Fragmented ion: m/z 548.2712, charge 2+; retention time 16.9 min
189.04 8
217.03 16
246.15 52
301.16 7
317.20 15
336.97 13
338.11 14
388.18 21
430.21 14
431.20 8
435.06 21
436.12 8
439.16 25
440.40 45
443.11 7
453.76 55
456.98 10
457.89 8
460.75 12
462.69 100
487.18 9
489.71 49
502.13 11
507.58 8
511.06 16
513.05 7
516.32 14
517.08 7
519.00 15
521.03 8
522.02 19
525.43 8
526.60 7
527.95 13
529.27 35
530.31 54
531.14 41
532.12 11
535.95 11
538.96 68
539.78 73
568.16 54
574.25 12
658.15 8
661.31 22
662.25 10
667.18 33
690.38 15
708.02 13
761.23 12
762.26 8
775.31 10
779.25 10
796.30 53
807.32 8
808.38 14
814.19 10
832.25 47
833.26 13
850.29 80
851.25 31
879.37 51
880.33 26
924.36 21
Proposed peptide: SEAM[+15.9949]SSVAAKV
Confidence: 0.99
Calculated mass: 1094.5278 Da; Matched intensity: 44%; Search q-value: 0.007; Taxon: Homo sapiens; Specificity: one end was not made by the enzyme
Annotated peaks:
* 850.29 = b9
* 538.96 = prec-H2O++
* 246.15 = y2
* 879.37 = y9
* 489.71 = b10++
* 832.25 = b9-H2O
* 440.40 = y9++
* 851.25 = b9 M+1
* 880.33 = y9 M+1
* 661.31 = y7
* 388.18 = y4
* 435.06 = b4
* 522.02 = b5
* 217.03 = b2
* 317.20 = y3
* 808.38 = y8
* 833.26 = b9-H2O M+1
* 761.23 = b8-H2O
* 574.25 = y6
* 662.25 = y7 M+1
* 779.25 = b8
* 487.18 = y5
* 436.12 = b4 M+1
* 189.04 = a2

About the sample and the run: Source organism: Homo sapiens. Sample details: strain: HEK293T; material: cell lysate; extract: FLAG-M2 immunoprecipitation, in-gel digest. Digestion of the proteins employed trypsin. Fragmentation by CID; spectra measured on Orbitrap Fusion Lumos. MS2 resolution: low (0.5 m/z tolerance).